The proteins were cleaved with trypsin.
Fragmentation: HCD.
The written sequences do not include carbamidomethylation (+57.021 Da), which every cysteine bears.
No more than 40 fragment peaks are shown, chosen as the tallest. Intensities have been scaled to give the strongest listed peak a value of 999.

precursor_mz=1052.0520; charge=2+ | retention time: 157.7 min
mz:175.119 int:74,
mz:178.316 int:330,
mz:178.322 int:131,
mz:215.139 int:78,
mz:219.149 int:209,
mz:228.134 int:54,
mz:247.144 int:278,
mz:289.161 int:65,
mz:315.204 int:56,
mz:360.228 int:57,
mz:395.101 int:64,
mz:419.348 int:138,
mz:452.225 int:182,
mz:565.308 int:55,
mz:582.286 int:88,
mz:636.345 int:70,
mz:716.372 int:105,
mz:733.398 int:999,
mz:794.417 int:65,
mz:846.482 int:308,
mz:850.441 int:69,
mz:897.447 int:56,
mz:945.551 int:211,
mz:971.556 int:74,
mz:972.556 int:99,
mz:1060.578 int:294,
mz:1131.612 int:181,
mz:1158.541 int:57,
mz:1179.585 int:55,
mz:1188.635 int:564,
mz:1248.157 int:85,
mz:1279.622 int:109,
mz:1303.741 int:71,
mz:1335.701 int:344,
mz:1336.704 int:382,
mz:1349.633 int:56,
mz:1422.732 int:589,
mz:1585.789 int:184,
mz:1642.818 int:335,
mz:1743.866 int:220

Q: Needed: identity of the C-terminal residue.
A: R (arginine).

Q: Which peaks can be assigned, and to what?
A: y1 175.119, int(LT) 215.139, a2 219.149, b2 247.144, y2 289.161, b3 360.228, y3 452.225, y4 565.308, y5 636.345, y6-NH3 716.372, y6 733.398, y7 846.482, b8-H2O 897.447, y8 945.551, y9 1060.578, y10 1131.612, b11 1158.541, y11 1188.635, y12 1335.701, y12 M+1 1336.704, y13 1422.732, y14 1585.789, y15 1642.818, y16 1743.866

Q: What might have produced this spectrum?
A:
#1 FVLTGYSFGADVLPAIYNR (secure)

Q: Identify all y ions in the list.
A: y1, y2, y3, y4, y5, y6, y7, y8, y9, y10, y11, y12, y13, y14, y15 and y16.

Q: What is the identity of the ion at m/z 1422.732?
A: The annotation at m/z 1422.732 is y13, which stands for the last 13 residues (SFGADVLPAIYNR), charge 1+.

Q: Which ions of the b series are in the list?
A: b2, b3 and b11.